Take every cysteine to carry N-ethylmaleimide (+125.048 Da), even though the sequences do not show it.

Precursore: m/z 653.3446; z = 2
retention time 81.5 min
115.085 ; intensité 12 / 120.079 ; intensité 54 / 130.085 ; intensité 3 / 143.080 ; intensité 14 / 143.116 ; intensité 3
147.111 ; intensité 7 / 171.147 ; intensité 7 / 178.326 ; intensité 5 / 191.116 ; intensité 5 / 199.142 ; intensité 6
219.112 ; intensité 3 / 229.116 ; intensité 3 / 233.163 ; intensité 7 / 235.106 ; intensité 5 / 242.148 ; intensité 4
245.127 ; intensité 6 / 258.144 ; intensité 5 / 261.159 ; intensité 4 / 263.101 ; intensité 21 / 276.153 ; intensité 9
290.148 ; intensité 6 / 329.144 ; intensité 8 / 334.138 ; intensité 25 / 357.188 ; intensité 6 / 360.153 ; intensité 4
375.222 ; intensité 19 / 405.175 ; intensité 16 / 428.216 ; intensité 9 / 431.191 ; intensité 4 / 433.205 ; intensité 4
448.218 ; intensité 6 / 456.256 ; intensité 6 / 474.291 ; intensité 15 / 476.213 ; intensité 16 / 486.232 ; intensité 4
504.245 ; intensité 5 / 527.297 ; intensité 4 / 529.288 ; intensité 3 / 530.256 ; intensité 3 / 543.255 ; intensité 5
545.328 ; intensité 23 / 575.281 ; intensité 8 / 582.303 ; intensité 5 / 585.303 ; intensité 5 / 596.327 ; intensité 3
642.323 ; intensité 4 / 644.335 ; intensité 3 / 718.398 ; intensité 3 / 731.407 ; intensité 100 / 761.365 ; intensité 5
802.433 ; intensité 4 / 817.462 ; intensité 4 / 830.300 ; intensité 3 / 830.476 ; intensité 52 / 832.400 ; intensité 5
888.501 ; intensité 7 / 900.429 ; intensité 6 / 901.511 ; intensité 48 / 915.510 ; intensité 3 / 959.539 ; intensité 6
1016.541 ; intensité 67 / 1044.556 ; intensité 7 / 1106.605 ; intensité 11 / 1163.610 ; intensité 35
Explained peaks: 147.111: y1 +K, 276.153: y2 +E, 375.222: y3 +V, 474.291: y4 +V, 545.328: y5 +A, 731.407: y6 +W, 830.476: y7 +V, 901.511: y8 +A, 1016.541: y9 +D, 1163.610: y10 +F, 582.303: y10++, 143.080: b2 +AA, 290.148: b3 +F, 405.175: b4 +D, 476.213: b5 +A, 575.281: b6 +V, 761.365: b7 +W, 832.400: b8 +A, 130.085: y1-NH3, 258.144: y2-H2O, 115.085: a2, 448.218: a5, 644.335: parent-H2O++, 171.147: internal VV-CO, 191.116: internal AF-CO, 199.142: internal VV, 219.112: internal AF, 229.116: internal VE, 235.106: internal FD-CO, 263.101: internal FD, 334.138: internal AFD, 433.205: internal FDAV, 456.256: internal VWAV, 120.079: F immonium
Assignment: AAFDAVWAVVEK, very strong
Elemental formula: C62H92N14O17; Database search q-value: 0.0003; Protein: E3 ubiquitin-protein ligase listerin (FGENESH: predicted gene_7.520, A0A0K3CF04); Residues: 600-611

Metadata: Organisms in this study: Yarrowia lipolytica and Rhodotorula toruloides. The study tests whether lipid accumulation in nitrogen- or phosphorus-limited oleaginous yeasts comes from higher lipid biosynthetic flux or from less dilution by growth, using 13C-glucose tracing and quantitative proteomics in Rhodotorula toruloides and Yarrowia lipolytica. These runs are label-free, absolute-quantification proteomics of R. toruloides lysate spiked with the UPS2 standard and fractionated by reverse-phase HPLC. Conditions of this sample: strain: IFO0880; material: cells; method: label-free data-dependent acquisition, Orbitrap Fusion Lumos. Digest: trypsin. MS2 fragmentation method: HCD.